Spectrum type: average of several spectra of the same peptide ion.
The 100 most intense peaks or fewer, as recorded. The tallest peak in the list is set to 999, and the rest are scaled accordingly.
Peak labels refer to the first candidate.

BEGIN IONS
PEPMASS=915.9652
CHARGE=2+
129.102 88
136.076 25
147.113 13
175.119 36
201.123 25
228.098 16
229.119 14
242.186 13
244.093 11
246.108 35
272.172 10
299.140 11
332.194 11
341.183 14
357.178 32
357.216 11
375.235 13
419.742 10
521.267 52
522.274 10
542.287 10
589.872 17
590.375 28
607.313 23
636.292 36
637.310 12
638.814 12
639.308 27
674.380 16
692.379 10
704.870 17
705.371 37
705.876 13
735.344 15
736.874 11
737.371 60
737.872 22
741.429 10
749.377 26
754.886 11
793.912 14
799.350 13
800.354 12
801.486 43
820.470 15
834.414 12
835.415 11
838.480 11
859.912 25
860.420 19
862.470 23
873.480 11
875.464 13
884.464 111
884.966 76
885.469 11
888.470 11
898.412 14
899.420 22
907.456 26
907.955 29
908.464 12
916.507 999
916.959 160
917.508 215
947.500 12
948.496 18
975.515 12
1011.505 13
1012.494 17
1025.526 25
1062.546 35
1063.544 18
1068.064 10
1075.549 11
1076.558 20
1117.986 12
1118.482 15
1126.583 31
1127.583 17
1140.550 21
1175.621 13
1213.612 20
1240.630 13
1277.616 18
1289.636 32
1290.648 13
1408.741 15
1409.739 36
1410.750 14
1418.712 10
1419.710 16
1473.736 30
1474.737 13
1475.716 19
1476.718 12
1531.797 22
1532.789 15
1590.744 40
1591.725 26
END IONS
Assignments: 136.076 is Imm-Y; 175.119 is y1; 228.098 is TSG-H2O internal; 242.186 is b2; 246.108 is TSG internal; 521.267 is y5; 522.274 is y5 M+1; 542.287 is b5; 636.292 is y6; 705.371 is b6; 749.377 is y7; 862.470 is y8; 907.456 is precursor-NH3^2; 907.955 is precursor-NH3^2 M+1; 908.464 is precursor-NH3^2 M+2; 1025.526 is y9; 1126.583 is y10; 1127.583 is y10 M+1; 1289.636 is y11; 1290.648 is y11 M+1; 1475.716 is y13; 1476.718 is y13 M+1
Peptide: IKNGEYTYIIN[Deamidated]TTSGR
Posterior probability: 0.99
Modified residues: deamidation on N11 | Calculated mass: 1829.9159 Da | Matched intensity: 16% | Bonds covered: 10 of 15 | Protein's organism: Escherichia coli

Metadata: Sampled organism(s): Escherichia coli. Which fragmentation method? HCD.